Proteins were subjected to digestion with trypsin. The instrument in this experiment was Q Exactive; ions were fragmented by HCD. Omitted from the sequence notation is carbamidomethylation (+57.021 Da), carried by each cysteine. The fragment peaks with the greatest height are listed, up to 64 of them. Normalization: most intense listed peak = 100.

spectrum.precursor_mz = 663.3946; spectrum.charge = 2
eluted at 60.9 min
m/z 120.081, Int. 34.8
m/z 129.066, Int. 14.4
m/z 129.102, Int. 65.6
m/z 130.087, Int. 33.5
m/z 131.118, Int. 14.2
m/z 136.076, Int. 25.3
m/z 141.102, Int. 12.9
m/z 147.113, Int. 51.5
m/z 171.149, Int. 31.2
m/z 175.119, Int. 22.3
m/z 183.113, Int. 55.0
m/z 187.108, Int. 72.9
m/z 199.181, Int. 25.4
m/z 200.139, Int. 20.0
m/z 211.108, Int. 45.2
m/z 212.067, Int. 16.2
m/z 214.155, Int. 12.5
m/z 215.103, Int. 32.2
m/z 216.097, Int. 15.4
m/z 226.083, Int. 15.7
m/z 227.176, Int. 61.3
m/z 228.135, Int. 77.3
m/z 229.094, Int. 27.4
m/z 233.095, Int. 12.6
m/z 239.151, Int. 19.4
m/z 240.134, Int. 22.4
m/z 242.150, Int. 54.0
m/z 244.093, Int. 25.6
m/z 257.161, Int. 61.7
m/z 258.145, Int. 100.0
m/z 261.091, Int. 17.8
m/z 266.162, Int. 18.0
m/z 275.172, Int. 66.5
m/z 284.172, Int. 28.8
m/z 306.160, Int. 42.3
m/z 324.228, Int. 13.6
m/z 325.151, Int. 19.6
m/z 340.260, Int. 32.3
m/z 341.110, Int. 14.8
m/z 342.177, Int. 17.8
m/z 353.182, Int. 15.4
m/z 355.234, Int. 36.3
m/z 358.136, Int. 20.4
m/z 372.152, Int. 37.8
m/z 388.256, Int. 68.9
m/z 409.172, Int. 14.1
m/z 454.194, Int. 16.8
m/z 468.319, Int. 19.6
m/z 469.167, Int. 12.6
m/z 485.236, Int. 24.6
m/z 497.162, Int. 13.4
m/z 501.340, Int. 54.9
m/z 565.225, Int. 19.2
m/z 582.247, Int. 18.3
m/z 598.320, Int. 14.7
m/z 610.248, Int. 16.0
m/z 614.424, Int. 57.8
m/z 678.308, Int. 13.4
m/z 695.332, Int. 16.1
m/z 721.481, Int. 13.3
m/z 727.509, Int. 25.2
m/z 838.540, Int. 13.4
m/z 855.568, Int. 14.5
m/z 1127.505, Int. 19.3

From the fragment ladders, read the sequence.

Precursor m/z 663.3946 at 2+ works out to 1324.775 Da neutral mass.

y series | from C-terminus | start H2O + H+ (19.018):
y1 147.113: +128.095 = K
y2 275.172: +128.059 = Q
y3 388.256: +113.084 = L/I
y4 501.340: +113.084 = L/I
y5 614.424: +113.084 = L/I
y6 727.509: +113.085 = L/I
y7 855.568: +128.059 = Q
Subtracting the last y ion from MH+: 470.21 = an open gap

b ions, from the N-terminus, starting at a proton (1.007):
b2 228.135: +227.128 = a gap that could be A + R, or L/I + N, or Q + V
b3 342.177: +114.042 = N

b 342.177 plus y 855.568 differs from the neutral mass plus two protons by 129.04 = E

Combined: [227.128 Da]NEQLLLLQK. These steps give only the mass of each gap. L stands for leucine or isoleucine, which have the same mass.

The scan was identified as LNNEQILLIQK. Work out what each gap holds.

227.128 Da is LN, whose residues add up to 227.127.
Its calculated mass is 1324.771 Da, and the precursor gives 1324.775.

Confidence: 99%
Assigned peaks: y1-H2O+ (129.10), y1-NH3+ (130.09), y1+ (147.11), a2+ (200.14), b2-NH3+ (211.11), b2+ (228.14), y2-H2O+ (257.16), y2-NH3+ (258.15), y2+ (275.17), b3-NH3+ (325.15), int. ILL (340.26), b3+ (342.18), int. QIL (355.23), int. NNE (358.14), int. NEQ (372.15), y3+ (388.26), b4-NH3+ (454.19), int. QILL (468.32), int. NEQI (485.24), y4+ (501.34), b5-NH3+ (582.25), y5+ (614.42), b6-NH3+ (695.33), y6+ (727.51), y7-NH3+ (838.54), y7+ (855.57)